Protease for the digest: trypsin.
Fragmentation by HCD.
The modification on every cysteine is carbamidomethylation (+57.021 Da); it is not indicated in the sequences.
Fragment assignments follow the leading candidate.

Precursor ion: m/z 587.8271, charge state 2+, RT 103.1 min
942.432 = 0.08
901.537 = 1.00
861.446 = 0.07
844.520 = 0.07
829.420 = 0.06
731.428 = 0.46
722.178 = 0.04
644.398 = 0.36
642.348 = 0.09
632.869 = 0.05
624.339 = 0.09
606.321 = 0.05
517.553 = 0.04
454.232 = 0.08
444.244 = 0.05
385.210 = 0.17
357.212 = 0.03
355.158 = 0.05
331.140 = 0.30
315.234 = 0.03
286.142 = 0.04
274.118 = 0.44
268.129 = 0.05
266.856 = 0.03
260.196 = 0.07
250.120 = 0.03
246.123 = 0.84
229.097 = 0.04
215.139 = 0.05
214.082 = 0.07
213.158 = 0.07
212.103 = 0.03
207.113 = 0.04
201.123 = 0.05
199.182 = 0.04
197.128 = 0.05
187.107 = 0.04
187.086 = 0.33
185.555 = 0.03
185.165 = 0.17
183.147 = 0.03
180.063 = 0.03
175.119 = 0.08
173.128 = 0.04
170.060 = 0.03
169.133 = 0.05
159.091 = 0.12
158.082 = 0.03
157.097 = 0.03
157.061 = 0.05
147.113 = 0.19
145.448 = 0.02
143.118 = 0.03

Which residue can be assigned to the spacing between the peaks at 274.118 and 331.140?
A residue mass of 57.021, that of glycine (G), matches the observed gap of 57.022.

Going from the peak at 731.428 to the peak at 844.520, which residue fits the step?
Peak-to-peak difference 113.092; matches leucine or isoleucine (L/I), residue mass 113.084.

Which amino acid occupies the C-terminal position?
The residue is lysine (K).

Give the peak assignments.
y1 = 147.113 | y2 = 260.196 | y6 = 644.398 | y7 = 731.428 | y8 = 844.520 | y9 = 901.537 | b2 = 274.118 | b3 = 331.140 | y7-H2O^2 = 357.212 | a2 = 246.123 | int LS-CO = 173.128 | int VI-CO = 185.165 | int LS = 201.123 | int VI = 213.158 | int LSPS = 385.210 | immonium W = 159.091

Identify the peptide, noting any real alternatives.
SWGLSPSTVIK
Certainty: almost certain

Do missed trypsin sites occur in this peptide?
No.